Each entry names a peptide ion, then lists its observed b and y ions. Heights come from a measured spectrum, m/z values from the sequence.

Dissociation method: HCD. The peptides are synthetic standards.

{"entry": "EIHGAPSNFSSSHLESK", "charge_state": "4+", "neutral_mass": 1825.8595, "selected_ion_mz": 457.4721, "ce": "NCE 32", "peaks": [[147.113, 96, "y1"], [234.126, 11, "y6(3+)"], [234.145, 60, "y2"], [243.134, 17, "b2"], [307.169, 24, "y5(2+)"], [350.685, 17, "y6(2+)"], [380.193, 26, "b3"], [394.201, 45, "y7(2+)"], [437.214, 30, "b4"], [437.717, 62, "y8(2+)"], [476.271, 41, "y4"], [508.251, 100, "b5"], [511.251, 30, "y9(2+)"], [613.330, 24, "y5"], [700.362, 23, "y6"], [787.394, 35, "y7"], [806.379, 12, "b8"], [874.427, 35, "y8"]]}

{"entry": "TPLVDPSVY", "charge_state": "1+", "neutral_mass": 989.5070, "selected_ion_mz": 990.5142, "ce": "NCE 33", "peaks": [[182.081, 6, "y1"], [199.108, 23, "b2"], [281.150, 16, "y2"], [312.192, 80, "b3"], [368.182, 4, "y3"], [411.260, 31, "b4"], [465.234, 64, "y4"], [526.287, 100, "b5"], [580.261, 12, "y5"], [623.340, 2, "b6"], [679.330, 1, "y6"], [710.372, 10, "b7"], [809.440, 10, "b8"], [889.467, 4, "y8"]]}

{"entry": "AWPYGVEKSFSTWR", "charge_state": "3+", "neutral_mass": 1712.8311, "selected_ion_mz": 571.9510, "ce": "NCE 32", "peaks": [[175.119, 8, "y1"], [258.124, 28, "b2"], [456.240, 5, "y7(2+)"], [462.246, 5, "y3"], [520.762, 4, "y8(2+)"], [549.278, 14, "y4"], [570.296, 2, "y9(2+)"], [598.807, 38, "y10(2+)"], [680.338, 39, "y11(2+)"], [696.346, 11, "y5"], [728.865, 100, "y12(2+)"], [783.378, 33, "y6"], [911.473, 17, "y7"], [1040.516, 26, "y8"], [1139.584, 5, "y9"], [1196.606, 19, "y10"], [1359.669, 5, "y11"]]}

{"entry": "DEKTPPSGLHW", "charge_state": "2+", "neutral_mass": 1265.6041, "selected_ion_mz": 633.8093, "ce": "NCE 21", "peaks": [[205.097, 4, "y1"], [245.077, 3, "b2"], [342.156, 10, "y2"], [373.172, 28, "b3"], [397.203, 2, "y7(2+)"], [447.727, 1, "y8(2+)"], [455.240, 1, "y3"], [474.219, 61, "b4"], [511.775, 32, "y9(2+)"], [531.764, 44, "b10(2+)"], [571.272, 3, "b5"], [576.296, 48, "y10(2+)"], [599.294, 1, "y5"], [696.346, 5, "y6"], [755.357, 1, "b7"], [793.399, 100, "y7"], [894.447, 32, "y8"], [925.463, 6, "b9"], [1022.542, 2, "y9"], [1062.521, 2, "b10"]]}

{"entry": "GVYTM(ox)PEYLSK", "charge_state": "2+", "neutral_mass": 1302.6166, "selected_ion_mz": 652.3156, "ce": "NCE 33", "peaks": [[147.113, 12, "y1"], [157.097, 11, "b2"], [234.145, 26, "y2"], [320.160, 7, "b3"], [347.229, 14, "y3"], [421.208, 6, "b4"], [442.215, 5, "y7(2+)"], [510.292, 22, "y4"], [574.271, 3, "y9(2+)"], [639.335, 4, "y5"], [736.388, 100, "y6"], [883.423, 18, "y7"], [984.471, 15, "y8"], [1147.534, 8, "y9"]]}

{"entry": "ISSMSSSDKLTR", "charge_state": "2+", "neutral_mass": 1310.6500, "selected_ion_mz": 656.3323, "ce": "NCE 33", "peaks": [[175.119, 35, "y1"], [201.123, 21, "b2"], [276.167, 10, "y2"], [288.155, 17, "b3"], [389.251, 16, "y3"], [447.238, 33, "y8(2+)"], [512.758, 20, "y9(2+)"], [517.346, 28, "y4"], [556.274, 67, "y10(2+)"], [599.790, 85, "y11(2+)"], [719.405, 21, "y6"], [806.437, 48, "y7"], [893.469, 100, "y8"], [1024.509, 26, "y9"], [1111.541, 53, "y10"], [1198.573, 31, "y11"]]}

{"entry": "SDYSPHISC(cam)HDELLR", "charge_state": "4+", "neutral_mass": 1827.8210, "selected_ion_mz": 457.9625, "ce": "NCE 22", "peaks": [[175.119, 1, "y1"], [203.066, 21, "b2"], [288.203, 1, "y2"], [323.182, 1, "y5(2+)"], [344.140, 1, "b6(2+)"], [366.130, 2, "b3"], [381.526, 1, "y9(3+)"], [391.711, 1, "y6(2+)"], [395.498, 1, "b10(3+)"], [401.287, 1, "y3"], [427.212, 8, "y10(3+)"], [433.840, 1, "b11(3+)"], [453.162, 1, "b4"], [459.563, 39, "y11(3+)"], [471.727, 1, "y7(2+)"], [488.574, 17, "y12(3+)"], [515.243, 4, "y8(2+)"], [530.330, 2, "y4"], [542.928, 100, "y13(3+)"], [550.214, 1, "b5"], [571.785, 5, "y9(2+)"], [581.270, 31, "y14(3+)"], [640.314, 4, "y10(2+)"], [645.357, 3, "y5"], [688.841, 15, "y11(2+)"], [714.778, 1, "b12(2+)"], [732.357, 4, "y12(2+)"], [771.320, 1, "b13(2+)"], [782.416, 1, "y6"], [1029.478, 1, "y8"]]}

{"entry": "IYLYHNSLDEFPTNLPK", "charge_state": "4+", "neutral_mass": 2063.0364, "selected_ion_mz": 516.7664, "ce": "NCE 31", "peaks": [[147.113, 18, "y1"], [244.166, 100, "y2"], [277.155, 74, "b2"], [335.200, 23, "y6(2+)"], [471.293, 17, "y4"], [560.277, 16, "b9(2+)"], [572.340, 18, "y5"], [624.798, 14, "b10(2+)"], [669.393, 35, "y6"], [816.461, 12, "y7"], [891.436, 20, "b7"], [1119.547, 33, "b9"]]}

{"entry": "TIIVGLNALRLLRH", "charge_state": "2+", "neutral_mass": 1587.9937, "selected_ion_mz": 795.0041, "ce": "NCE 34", "peaks": [[156.077, 73, "y1"], [215.139, 100, "b2"], [328.223, 49, "b3"], [484.313, 9, "b5"], [581.862, 7, "y10(2+)"], [687.938, 11, "y12(2+)"], [717.469, 63, "b13(2+)"], [1162.717, 7, "y10"], [1261.785, 9, "y11"], [1277.830, 13, "b12"]]}

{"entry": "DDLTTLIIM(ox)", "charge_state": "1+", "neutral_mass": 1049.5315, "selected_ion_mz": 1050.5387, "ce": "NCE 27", "peaks": [[166.053, 18, "y1"], [279.137, 32, "y2"], [344.145, 12, "b3"], [392.221, 17, "y3"], [445.193, 15, "b4"], [505.305, 11, "y4"], [546.241, 22, "b5"], [606.353, 5, "y5"], [659.325, 100, "b6"], [772.409, 78, "b7"], [885.493, 15, "b8"]]}

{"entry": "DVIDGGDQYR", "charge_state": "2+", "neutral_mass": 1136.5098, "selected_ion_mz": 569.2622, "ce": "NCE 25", "peaks": [[175.119, 3, "y1"], [215.103, 55, "b2"], [328.187, 10, "b3"], [338.182, 3, "y2"], [348.159, 1, "y6(2+)"], [405.672, 1, "y7(2+)"], [443.214, 4, "b4"], [462.215, 33, "y8(2+)"], [466.241, 5, "y3"], [500.235, 1, "b5"], [511.749, 1, "y9(2+)"], [557.257, 1, "b6"], [581.268, 4, "y4"], [638.289, 9, "y5"], [695.311, 48, "y6"], [810.338, 100, "y7"], [923.422, 55, "y8"]]}

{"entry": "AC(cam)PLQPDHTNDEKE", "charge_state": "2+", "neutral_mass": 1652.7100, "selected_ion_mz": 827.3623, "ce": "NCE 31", "peaks": [[232.075, 44, "b2"], [276.155, 13, "y2"], [329.128, 9, "b3"], [405.198, 11, "y3"], [442.212, 13, "b4"], [570.270, 11, "b5"], [606.760, 8, "y10(2+)"], [634.268, 3, "y5"], [663.302, 3, "y11(2+)"], [711.828, 94, "y12(2+)"], [735.316, 9, "y6"], [753.836, 3, "b13(2+)"], [791.844, 7, "y13(2+)"], [872.374, 17, "y7"], [919.409, 3, "b8"], [1084.454, 100, "y9"], [1212.513, 3, "y10"], [1249.527, 2, "b11"], [1325.597, 2, "y11"], [1378.569, 3, "b12"], [1422.650, 31, "y12"]]}

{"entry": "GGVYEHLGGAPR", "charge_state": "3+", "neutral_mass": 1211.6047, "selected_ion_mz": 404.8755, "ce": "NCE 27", "peaks": [[115.050, 7, "b2"], [175.119, 2, "y1"], [214.119, 7, "b3"], [272.172, 4, "y2"], [285.672, 1, "y6(2+)"], [343.209, 2, "y3"], [354.201, 67, "y7(2+)"], [377.182, 1, "b4"], [400.230, 8, "y4"], [418.722, 19, "y8(2+)"], [457.252, 69, "y5"], [500.254, 100, "y9(2+)"], [549.788, 13, "y10(2+)"], [570.336, 40, "y6"], [578.299, 2, "y11(2+)"], [643.283, 1, "b6"], [707.395, 13, "y7"], [836.437, 4, "y8"]]}